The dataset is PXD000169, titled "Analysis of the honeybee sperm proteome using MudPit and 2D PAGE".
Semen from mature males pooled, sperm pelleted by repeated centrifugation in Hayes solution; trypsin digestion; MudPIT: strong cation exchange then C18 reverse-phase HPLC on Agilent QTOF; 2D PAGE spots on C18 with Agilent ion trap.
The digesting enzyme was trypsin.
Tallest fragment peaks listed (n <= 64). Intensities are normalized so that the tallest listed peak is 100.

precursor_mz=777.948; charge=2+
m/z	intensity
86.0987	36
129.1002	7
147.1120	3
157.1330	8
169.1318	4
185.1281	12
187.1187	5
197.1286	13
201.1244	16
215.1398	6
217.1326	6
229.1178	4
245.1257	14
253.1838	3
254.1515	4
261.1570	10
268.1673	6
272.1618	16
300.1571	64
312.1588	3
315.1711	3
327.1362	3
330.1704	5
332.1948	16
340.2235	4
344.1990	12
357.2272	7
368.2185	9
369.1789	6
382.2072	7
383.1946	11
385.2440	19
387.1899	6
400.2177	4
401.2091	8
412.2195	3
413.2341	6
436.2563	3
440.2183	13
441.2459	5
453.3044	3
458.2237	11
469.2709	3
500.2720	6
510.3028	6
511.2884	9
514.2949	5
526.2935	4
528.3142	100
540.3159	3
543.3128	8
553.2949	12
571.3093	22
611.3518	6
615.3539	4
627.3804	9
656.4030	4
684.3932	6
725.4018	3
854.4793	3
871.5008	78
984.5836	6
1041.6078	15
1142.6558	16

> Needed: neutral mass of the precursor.
The value is 1553.881 Da, the product of (m/z − 1.00728) and 2.

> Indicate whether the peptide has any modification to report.
No, none.

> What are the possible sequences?
  IADITGLPFVPVANK | almost certain, 99%

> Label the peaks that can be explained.
86.0987 -> imm L/I, 129.1002 -> y1-H2O, 147.1120 -> y1, 157.1330 -> a2, 169.1318 -> internal-VP-CO, 185.1281 -> b2, 197.1286 -> internal-VP, 201.1244 -> internal-DI-CO, 215.1398 -> internal-IT, 217.1326 -> internal-PF-CO, 229.1178 -> internal-DI, 245.1257 -> internal-PF, 261.1570 -> y2, 268.1673 -> internal-GLP, 272.1618 -> a3, 300.1571 -> b3, 312.1588 -> internal-DIT-H2O, 315.1711 -> y3-NH3, 330.1704 -> internal-DIT, 332.1948 -> y3, 344.1990 -> internal-PFV, 382.2072 -> internal-PVAN, 385.2440 -> a4, 387.1899 -> internal-DITG, 401.2091 -> internal-ADIT, 413.2341 -> b4, 436.2563 -> y8^2, 441.2459 -> internal-PFVP, 511.2884 -> y5-NH3, 514.2949 -> b5, 528.3142 -> y5, 540.3159 -> internal-PFVPV, 543.3128 -> a6, 553.2949 -> b6-H2O, 571.3093 -> b6, 611.3518 -> internal-PFVPVA, 627.3804 -> y6, 656.4030 -> a7, 684.3932 -> b7, 854.4793 -> y8-NH3, 871.5008 -> y8, 984.5836 -> y9, 1041.6078 -> y10, 1142.6558 -> y11